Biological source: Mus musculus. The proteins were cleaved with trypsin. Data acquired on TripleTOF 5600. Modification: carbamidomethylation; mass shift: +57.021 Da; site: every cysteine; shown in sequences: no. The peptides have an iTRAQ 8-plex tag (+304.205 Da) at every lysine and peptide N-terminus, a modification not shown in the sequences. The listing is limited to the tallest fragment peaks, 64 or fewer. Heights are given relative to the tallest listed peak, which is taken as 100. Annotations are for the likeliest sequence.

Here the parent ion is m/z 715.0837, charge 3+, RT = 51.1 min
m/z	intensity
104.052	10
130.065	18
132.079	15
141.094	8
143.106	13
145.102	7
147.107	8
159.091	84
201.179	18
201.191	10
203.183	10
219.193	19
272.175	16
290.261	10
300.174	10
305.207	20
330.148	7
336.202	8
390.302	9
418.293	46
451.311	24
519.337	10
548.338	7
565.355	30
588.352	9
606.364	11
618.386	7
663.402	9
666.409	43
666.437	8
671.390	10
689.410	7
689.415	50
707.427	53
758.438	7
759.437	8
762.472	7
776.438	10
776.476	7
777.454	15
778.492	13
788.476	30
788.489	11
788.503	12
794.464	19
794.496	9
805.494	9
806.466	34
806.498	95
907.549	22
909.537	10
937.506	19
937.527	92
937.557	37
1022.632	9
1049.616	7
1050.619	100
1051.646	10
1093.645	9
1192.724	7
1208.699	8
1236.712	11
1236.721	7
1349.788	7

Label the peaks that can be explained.
451.311  y1
565.355  y2
666.409  y3
794.464  y4
907.549  y5
1093.645  y6
418.293  b1
519.337  b2
707.427  b4
806.498  b5
937.527  b6
1050.619  b7
1236.712  b8
1349.788  b9
548.338  y2-NH3
777.454  y4-NH3
689.415  b4-H2O
788.476  b5-H2O
390.302  a1
778.492  a5
909.537  a6
1208.699  a8
104.052  imm. M
159.091  imm. W

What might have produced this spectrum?
LTSTVMLWLQTNK (0.99)

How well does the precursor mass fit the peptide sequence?
-1.8 ppm, based on a calculated m/z of 715.0850.